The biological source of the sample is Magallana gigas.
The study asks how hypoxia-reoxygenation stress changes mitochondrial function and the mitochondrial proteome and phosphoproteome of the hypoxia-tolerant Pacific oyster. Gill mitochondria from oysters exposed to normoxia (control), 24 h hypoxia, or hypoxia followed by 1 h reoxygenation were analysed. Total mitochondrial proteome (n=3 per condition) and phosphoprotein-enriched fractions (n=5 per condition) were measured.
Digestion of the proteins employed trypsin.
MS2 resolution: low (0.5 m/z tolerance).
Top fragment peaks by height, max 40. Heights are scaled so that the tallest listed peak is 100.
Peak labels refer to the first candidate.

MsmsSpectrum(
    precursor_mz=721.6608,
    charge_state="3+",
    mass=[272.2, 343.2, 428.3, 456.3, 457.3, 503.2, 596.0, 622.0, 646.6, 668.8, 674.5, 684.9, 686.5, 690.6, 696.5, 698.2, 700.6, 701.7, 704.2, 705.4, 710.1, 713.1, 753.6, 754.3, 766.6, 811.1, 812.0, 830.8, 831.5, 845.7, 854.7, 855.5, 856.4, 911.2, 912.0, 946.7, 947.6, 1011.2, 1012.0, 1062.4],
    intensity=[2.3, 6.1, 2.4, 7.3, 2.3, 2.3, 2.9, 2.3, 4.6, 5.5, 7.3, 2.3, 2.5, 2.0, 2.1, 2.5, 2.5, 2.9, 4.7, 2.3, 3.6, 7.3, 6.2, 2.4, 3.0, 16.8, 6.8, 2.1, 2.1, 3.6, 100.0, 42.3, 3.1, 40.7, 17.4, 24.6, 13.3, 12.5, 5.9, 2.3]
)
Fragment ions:
272.2,b3
343.2,b4
456.3,b5
457.3,b5 M+1
503.2,y4
596.0,y10^2+
646.6,y11^2+
753.6,y13^2+
766.6,b15^2+
811.1,y14^2+
831.5,y7
854.7,y15^2+
911.2,y16^2+
946.7,y17^2+ or y8
1011.2,y18^2+
Peptide candidates:
1) AAEAISDDVTDEDKAEAEQR [99%]
Modified residues: none
Precursor error: -0.3 ppm
Intensity explained: 61%
Backbone bonds with an ion: 11 of 19
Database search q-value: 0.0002
Observed mass: 2161.961 Da
Order taken from the database: D8-V9, D11-D13, K14-A15, A17-R20